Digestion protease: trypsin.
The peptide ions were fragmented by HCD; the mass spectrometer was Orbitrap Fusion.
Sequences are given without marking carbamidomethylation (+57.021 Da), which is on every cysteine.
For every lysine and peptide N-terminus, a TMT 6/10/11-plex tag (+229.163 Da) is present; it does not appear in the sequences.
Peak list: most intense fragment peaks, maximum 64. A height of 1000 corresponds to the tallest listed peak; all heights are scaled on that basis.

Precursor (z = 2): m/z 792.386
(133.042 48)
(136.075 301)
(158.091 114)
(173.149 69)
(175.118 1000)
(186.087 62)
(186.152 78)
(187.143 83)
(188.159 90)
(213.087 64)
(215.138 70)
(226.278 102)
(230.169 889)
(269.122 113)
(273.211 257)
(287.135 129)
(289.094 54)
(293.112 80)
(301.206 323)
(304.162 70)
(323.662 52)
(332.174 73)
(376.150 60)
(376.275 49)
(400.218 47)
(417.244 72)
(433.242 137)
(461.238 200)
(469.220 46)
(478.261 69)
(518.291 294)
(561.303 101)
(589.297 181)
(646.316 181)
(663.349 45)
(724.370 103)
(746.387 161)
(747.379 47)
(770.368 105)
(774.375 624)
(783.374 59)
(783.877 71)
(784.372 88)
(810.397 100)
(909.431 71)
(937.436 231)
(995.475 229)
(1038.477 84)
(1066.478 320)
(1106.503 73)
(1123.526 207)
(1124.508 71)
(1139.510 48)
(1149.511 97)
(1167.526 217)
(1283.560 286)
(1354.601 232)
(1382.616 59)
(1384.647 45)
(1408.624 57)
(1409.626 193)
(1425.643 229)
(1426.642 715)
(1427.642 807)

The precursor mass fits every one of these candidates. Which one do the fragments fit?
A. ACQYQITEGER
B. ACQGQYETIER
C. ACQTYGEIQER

Final answer: B, ACQGQYETIER. A count of matched b and y ions gives 8 for A, 16 for B and 8 for C.

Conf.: 99%
Identified fragments: 175.12: y_1+, 230.17: cleaved tag, 774.38: b_5+, 301.21: b_1+, 1066.48: b_7+, 136.08: imm(Y), 518.29: y_4+, 1283.56: y_10+, 273.21: a_1+, 937.44: b_6+, 995.48: y_8+, 1167.53: b_8+, 1123.53: y_9+, 461.24: b_2+, 646.32: b_4+, 589.30: b_3+, 433.24: a_2+, 287.14: y_2-NH3+, 158.09: y_1-NH3+, 561.30: a_3+, 810.40: y_6+, 1149.51: b_8-H2O+, 784.37: parent-NH3++ iso1, 1038.48: a_7+, 187.14: int(TI-CO), 293.11: int(YE), 1106.50: y_9-NH3+, 417.24: y_3+, 783.88: parent-NH3++, 304.16: y_2+, 215.14: int(TI), 186.09: int(QG), 783.37: parent-H2O++, 289.09: int(CQ), 133.04: imm(C(cam)), 400.22: y_3-NH3+